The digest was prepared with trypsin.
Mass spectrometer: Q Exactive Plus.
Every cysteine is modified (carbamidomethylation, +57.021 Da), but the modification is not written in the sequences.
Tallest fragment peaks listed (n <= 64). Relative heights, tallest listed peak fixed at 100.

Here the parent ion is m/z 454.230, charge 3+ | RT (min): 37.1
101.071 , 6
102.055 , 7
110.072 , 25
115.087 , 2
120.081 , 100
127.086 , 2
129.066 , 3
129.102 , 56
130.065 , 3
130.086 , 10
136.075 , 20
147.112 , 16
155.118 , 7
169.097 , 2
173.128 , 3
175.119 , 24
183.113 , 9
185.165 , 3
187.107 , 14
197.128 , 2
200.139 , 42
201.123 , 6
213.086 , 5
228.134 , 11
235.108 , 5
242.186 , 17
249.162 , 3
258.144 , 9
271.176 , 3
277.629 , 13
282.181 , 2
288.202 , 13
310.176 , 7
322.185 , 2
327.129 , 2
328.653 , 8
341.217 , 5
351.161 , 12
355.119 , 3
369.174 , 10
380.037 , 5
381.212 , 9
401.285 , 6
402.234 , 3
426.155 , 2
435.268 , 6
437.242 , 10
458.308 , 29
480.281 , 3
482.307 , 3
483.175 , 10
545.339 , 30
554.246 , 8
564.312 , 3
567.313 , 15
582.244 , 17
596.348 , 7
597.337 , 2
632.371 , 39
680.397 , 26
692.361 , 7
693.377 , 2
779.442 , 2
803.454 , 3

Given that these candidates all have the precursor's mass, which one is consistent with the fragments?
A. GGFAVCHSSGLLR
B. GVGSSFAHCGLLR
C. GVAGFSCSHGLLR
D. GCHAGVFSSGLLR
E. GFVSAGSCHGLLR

Final answer: D, GCHAGVFSSGLLR.

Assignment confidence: confident, 99%
Fragment matches: 175.119 = y1, 288.202 = y2, 401.285 = y3, 458.308 = y4, 545.339 = y5, 632.371 = y6, 779.442 = y7, 355.119 = b3, 426.155 = b4, 483.175 = b5, 582.244 = b6, 271.176 = y2-NH3, 554.246 = a6, 101.071 = int AG-CO, 129.066 = int AG, 228.134 = int AGV, 235.108 = int FS, 258.144 = int SGL, 110.072 = H immonium, 120.081 = F immonium